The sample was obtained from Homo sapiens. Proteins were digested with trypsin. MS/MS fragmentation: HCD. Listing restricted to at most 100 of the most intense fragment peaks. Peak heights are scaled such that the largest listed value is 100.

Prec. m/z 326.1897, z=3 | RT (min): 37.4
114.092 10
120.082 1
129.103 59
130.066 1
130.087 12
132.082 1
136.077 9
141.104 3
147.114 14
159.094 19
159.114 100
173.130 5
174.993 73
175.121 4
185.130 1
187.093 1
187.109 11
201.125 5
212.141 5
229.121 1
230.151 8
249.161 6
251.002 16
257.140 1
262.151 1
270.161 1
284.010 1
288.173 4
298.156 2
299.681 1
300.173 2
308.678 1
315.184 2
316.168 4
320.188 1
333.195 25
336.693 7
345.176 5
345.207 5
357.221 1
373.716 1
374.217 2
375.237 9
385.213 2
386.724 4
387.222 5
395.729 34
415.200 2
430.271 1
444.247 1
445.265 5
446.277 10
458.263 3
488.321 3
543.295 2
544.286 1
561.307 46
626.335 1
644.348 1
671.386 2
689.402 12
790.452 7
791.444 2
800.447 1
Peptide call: SVTKDIWK
Match confidence: 0.99
Modifications: none | Elemental formula: C45H73N11O13 | Matched intensity: 70% | Source protein: Poly(A)-specific ribonuclease PNLDC1 (PNLDC1, Q8NA58) | Organism: Homo sapiens | Neutral mass: 975.547 Da | Residues the ladder does not order: none
Ion assignments: 147.114 = y1; 333.195 = y2; 446.277 = y3; 561.307 = y4; 689.402 = y5; 345.207 = y5^2; 790.452 = y6; 395.729 = y6^2; 445.265 = y7^2; 187.109 = b2; 129.103 = y1-H2O; 130.087 = y1-NH3; 315.184 = y2-H2O; 316.168 = y2-NH3; 543.295 = y4-H2O; 544.286 = y4-NH3; 336.693 = y5-NH3^2; 386.724 = y6-H2O^2; 257.140 = b5-H2O^2; 159.114 = a2; 320.188 = prec-H2O^3; 173.130 = int. VT-CO; 201.125 = int. VT; 212.141 = int. TK-H2O; 229.121 = int. DI; 230.151 = int. TK; 300.173 = int. IW; 415.200 = int. DIW; 444.247 = int. VTKD; 458.263 = int. TKDI; 159.094 = immonium W